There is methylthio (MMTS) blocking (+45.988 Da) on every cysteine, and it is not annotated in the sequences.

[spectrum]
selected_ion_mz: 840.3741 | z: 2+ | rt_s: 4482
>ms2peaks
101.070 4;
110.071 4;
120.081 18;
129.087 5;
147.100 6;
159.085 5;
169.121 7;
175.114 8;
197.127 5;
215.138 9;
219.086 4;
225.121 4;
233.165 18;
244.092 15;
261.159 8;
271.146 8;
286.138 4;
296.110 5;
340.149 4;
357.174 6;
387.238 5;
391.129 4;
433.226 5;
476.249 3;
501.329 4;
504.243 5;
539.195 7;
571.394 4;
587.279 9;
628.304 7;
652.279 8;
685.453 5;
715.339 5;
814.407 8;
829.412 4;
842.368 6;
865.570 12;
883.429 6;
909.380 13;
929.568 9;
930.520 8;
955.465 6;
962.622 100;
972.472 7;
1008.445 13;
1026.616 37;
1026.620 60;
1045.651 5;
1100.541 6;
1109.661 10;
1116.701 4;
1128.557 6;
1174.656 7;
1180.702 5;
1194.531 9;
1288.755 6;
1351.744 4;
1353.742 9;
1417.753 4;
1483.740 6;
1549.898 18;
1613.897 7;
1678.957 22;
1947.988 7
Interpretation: ELDQWVEQLNECK [weak, 45%]; else EIDQWVEQLNECK [weak, 45%]
Assignments (top candidate):
909.380 y7
1008.445 y8
1194.531 y9
215.138 a2
652.279 y5
539.195 y4
296.110 y2
340.149 b3-H2O
101.070 immonium Q
225.121 b2-H2O
Probable second peptide in the scan: RADEGVSVSAQQYGLESLYFDGK/3 at m/z 840.41, with b6 628.304, b7 715.339, b8 814.407, y7 829.412, b10 972.472, y10 1128.557

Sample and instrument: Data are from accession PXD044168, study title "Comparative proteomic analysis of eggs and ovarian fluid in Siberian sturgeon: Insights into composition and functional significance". Species sampled: Acipenser baerii. Proteins were digested with trypsin. Data acquired on Orbitrap Exploris 480.